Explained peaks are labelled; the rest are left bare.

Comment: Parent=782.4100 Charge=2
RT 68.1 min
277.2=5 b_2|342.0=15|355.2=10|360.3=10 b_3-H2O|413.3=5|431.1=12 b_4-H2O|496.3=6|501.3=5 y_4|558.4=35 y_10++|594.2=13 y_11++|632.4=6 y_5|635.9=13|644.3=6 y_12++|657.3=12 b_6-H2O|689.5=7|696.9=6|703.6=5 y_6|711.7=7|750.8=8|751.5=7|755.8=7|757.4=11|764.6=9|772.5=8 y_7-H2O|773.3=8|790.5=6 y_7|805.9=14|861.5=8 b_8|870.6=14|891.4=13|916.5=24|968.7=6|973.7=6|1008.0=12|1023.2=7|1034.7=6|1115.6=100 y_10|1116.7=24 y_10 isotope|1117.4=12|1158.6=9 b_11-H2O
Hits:
* EFTAPEVSAMILQK (near certain)
PTMs: none
Formula: C70H114N16O22S
Share of listed intensity explained: 53%
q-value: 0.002

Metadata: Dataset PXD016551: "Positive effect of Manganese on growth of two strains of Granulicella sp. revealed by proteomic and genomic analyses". Origin (species): Granulicella sp. Sample details: strain: WH15; genome: CP042596; material: cells (cytosolic protein extract); time: day 4 of growth; medium: PSYL5 medium. Proteolysis was carried out with trypsin. Mass spectrometer: LTQ Orbitrap Velos. Fragmentation method: CID. The fragment scans are low resolution (about ±0.5 m/z).